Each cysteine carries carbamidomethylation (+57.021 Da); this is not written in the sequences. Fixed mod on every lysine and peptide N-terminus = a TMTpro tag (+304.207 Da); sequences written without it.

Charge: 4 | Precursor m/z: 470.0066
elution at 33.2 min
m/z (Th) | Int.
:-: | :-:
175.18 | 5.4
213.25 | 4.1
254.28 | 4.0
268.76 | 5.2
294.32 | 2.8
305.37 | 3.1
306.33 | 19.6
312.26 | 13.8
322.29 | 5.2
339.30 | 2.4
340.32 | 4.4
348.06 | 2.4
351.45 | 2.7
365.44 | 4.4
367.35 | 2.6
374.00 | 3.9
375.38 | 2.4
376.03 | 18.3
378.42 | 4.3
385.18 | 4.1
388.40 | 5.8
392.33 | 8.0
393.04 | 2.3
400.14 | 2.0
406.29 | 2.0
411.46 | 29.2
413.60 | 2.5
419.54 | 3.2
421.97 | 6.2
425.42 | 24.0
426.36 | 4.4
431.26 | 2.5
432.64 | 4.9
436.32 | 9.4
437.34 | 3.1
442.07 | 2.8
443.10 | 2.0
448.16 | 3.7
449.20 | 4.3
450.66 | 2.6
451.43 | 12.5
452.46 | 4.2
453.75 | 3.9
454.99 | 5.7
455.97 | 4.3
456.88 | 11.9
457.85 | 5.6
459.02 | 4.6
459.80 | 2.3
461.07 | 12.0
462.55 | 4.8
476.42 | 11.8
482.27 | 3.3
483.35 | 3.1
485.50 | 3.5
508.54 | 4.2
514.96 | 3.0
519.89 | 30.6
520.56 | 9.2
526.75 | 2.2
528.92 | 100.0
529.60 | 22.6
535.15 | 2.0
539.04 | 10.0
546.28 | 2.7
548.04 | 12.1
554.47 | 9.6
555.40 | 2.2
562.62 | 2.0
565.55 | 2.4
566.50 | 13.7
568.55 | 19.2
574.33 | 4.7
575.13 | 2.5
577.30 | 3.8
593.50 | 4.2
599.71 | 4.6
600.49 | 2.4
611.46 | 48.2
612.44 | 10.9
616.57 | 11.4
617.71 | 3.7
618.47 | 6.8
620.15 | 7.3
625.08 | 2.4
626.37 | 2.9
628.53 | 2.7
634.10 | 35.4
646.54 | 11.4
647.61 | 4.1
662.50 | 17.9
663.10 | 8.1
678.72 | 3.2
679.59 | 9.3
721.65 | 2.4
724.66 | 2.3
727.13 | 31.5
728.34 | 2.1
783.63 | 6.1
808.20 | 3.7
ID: MPLHEGSPLGELHR 99%
Mods: only the fixed ones
Elemental formula: C76[13C]7H134N22[15N]2O23S
Precursor error: +1.2 ppm
Matched intensity: 58%
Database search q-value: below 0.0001
From protein: U7 snRNA-associated Sm-like protein LSm11 (LSM11, P83369)
Protein positions: 148-161
Neutral mass: 1875.997 Da
Order taken from the database: P2-L3, G6-S7, P8-L9
Peak annotations: y1 175.18; y2 312.26; y3 425.42; y4 554.47; y5 611.46; y5^2 306.33; y10^2 548.04; y11^2 616.57; b1 436.32; b3 646.54; b4^2 392.33; b5^2 456.88; b7^2 528.92; b9^2 634.10; b10^2 662.50; b11^2 727.13; y10-H2O^2 539.04; b3-H2O 628.53; b7-H2O^2 519.89; y7^2 or y11^3 411.46; b8-H2O^2 or b13^3 568.55; y3 iso1 426.36; b1 iso1 437.34; y4 iso1 555.40; y5 iso1 612.44; b3 iso1 647.61

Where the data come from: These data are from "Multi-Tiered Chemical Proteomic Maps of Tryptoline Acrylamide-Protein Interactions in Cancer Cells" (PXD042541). The sample was prepared from Homo sapiens. Sample details: strain: Ramos; material: cells. The protein sample was treated with trypsin for digestion. These are CID spectra. Fragment tolerance: 0.5 m/z.